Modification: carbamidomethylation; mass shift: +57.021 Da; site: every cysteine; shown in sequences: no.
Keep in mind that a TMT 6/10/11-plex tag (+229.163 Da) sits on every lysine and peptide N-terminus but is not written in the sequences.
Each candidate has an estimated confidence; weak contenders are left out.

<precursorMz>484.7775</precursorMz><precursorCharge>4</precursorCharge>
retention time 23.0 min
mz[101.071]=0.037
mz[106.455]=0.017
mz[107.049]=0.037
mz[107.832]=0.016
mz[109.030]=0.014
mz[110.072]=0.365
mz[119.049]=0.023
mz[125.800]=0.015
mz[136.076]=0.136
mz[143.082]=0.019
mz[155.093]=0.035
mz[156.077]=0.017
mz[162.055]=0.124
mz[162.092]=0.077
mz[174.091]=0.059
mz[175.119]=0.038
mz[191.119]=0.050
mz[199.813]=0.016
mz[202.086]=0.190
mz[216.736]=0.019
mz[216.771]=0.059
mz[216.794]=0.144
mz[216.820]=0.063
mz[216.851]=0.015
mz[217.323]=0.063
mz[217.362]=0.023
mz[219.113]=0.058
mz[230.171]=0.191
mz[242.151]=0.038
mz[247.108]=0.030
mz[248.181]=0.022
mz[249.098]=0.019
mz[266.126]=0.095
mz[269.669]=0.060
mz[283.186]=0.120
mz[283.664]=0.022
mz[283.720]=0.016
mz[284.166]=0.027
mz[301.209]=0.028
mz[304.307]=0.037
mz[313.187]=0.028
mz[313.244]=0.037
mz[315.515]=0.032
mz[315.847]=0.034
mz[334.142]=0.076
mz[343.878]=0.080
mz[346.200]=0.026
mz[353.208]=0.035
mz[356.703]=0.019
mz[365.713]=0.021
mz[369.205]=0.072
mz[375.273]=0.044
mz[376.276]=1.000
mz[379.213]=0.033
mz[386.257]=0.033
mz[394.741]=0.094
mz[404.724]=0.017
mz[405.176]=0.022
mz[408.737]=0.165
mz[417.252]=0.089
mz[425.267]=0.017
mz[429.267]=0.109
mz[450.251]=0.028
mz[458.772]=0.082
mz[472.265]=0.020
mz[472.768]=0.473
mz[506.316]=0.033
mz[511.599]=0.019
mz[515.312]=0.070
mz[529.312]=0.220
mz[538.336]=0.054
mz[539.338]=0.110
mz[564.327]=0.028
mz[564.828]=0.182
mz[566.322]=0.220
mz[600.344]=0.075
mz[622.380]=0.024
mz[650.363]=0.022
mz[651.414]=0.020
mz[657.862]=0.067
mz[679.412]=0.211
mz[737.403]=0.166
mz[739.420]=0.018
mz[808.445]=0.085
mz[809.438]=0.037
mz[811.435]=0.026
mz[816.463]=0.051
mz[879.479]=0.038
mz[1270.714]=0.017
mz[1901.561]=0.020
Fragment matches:
376.276 → y1
539.338 → y2
622.380 → y3
737.403 → y4
369.205 → y4 2+
808.445 → y5
404.724 → y5 2+
879.479 → y6
301.209 → b1
429.267 → b2
566.322 → b3
283.664 → b3 2+
679.412 → b4
816.463 → b5
408.737 → b5 2+
472.768 → b6 2+
315.515 → b6 3+
529.312 → b7 2+
353.208 → b7 3+
564.828 → b8 2+
600.344 → b9 2+
657.862 → b10 2+
809.438 → y12-H2O 2+
538.336 → a3
651.414 → a4
143.082 → int AA
219.113 → int T[Dehydrated]Y-CO
242.151 → int QL
247.108 → int T[Dehydrated]Y
266.126 → int QH
313.187 → int QLA
101.071 → Imm-Q
110.072 → Imm-H
136.076 → Imm-Y
230.171 → intact tag
315.847 → b6 3+ iso1
Interpretation: AQHLHQLAADT[Dehydrated]YK [90%]
Elemental formula: C82[13C]8H140N22[15N]2O23; Calculated mass: 1935.0732 Da; Bonds covered: 12 of 12; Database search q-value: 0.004; Protein's organism: Rattus norvegicus; Precursor neutral mass: 1935.081 Da; Order not shown by the fragments: none

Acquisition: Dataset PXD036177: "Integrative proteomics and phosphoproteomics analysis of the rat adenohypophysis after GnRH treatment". The sample originates from Rattus norvegicus. The protease here was trypsin. The peptide ions were fragmented by HCD; the mass spectrometer was Q Exactive HF.